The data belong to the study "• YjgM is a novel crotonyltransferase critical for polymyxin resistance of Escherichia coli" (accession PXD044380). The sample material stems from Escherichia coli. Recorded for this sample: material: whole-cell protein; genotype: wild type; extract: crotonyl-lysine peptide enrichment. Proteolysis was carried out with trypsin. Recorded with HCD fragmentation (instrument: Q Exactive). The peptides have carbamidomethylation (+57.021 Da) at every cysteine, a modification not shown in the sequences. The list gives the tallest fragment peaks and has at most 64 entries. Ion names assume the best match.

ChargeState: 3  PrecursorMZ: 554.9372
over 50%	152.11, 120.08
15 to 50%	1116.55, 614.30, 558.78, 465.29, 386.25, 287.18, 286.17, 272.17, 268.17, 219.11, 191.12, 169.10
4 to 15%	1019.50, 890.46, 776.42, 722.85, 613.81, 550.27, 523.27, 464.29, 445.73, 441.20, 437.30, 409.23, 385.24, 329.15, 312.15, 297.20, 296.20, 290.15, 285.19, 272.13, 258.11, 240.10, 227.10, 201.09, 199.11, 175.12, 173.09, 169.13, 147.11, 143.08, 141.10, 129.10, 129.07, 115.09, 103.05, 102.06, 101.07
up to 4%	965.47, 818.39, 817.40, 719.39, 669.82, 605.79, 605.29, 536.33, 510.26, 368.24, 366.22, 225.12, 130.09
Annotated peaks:
mz,ion
175.12,y1
272.17,y2
409.23,y3
523.27,y4
719.39,y5
776.42,y6
890.46,y7
445.73,y7^2
1019.50,y8
510.26,y8^2
1116.55,y9
558.78,y9^2
722.85,y12^2
219.11,b2
290.15,b3
550.27,y9-17^2
613.81,y10-18^2
614.30,y10-17^2
191.12,a2
115.09,int(AA-28)
143.08,int(AA)
173.09,int(AE-28)
199.11,int(PE-28)
201.09,int(AE)
227.10,int(PE)
240.10,int(EQ-18)
258.11,int(EQ)
272.13,int(AAE)
329.15,int(AEQ)
101.07,immonium Q
102.06,immonium E
120.08,immonium F
Assignment: FAAEQPENGK[Crotonyl]NHPR
Match confidence: firm, 99%
Other candidates: none found
Bond coverage: 11 of 13 | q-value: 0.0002 | Taxon: Escherichia coli | Observed mass: 1661.790 Da